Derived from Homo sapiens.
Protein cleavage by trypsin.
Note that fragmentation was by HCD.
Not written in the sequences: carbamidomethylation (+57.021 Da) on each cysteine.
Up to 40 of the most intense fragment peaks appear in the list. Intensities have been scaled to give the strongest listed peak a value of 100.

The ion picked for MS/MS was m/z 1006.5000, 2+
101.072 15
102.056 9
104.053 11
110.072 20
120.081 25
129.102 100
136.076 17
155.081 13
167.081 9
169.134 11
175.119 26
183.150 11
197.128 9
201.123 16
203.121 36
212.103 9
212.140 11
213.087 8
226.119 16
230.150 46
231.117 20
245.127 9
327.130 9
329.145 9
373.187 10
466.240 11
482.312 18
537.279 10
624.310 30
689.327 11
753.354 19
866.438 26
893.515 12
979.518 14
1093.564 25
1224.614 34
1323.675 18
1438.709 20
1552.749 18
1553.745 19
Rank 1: MVTKNDVMNLLESAGFSR - secure
Elemental formula: C85H142N24O28S2
Explained intensity: 62%
Source protein: Structural maintenance of chromosomes protein 3 (SMC3, Q9UQE7)
Protein's organism: Homo sapiens
Observed mass: 2010.985 Da
Peak assignments:
ion	m/z
y1+	175.119
y4+	466.240
y5+	537.279
y6+	624.310
y7+	753.354
y8+	866.438
y9+	979.518
y10+	1093.564
y11+	1224.614
y12+	1323.675
y13+	1438.709
y14+	1552.749
b2+	231.117
b6+	689.327
y2-NH3+	245.127
a2+	203.121
internal VT	201.123
internal TK-H2O	212.140
internal TK	230.150
internal NDV	329.145
imm(E)	102.056
imm(M)	104.053
imm(F)	120.081
y14+ isotope	1553.745